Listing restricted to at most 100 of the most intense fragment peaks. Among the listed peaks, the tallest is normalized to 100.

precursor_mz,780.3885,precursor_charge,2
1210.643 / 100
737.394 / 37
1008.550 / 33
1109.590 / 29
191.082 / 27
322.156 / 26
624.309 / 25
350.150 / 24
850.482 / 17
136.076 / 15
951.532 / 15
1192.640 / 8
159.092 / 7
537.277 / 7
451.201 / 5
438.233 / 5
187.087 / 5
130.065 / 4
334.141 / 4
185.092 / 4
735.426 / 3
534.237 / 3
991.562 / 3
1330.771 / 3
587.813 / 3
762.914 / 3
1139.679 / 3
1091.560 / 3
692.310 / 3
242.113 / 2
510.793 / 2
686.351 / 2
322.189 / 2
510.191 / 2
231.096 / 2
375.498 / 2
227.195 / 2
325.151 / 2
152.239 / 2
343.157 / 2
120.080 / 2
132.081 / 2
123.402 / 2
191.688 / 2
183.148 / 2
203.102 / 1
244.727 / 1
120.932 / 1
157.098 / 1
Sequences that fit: {"YWTTGTIISSQRF": 0.99}
PTMs: none | Calculated mass: 1558.7780 Da | Intensity explained: 79% | Bonds covered: 9 of 12 | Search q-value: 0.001 | Observed mass: 1558.762 Da | Residues the ladder does not order: Y1-W2, S10-Q11, R12-F13
Fragment ions:
y(2)	322.189
y(4)	537.277
y(5)	624.309
y(6)	737.394
y(7)	850.482
y(8)	951.532
y(9)	1008.550
y(10)	1109.590
y(11)	1210.643
b(2)	350.150
b(3)	451.201
y(11)-H2O	1192.640
b(4)-H2O	534.237
b(6)-H2O	692.310
a(2)	322.156
int TT-H2O	185.092
int TT	203.102
Imm-F	120.080
Imm-Y	136.076
Imm-W	159.092

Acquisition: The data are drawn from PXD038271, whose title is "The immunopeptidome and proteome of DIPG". The sample comes from Homo sapiens. Recorded for this sample: strain: SU-DIPG35; material: cultured cells; health: diffuse intrinsic pontine glioma; medium: tumor stem medium; extract: HLA-A2 peptide pull-down (BB7.2); method: Q Exactive Plus, nanoLC-MS/MS DDA. There was no protease digestion in this experiment.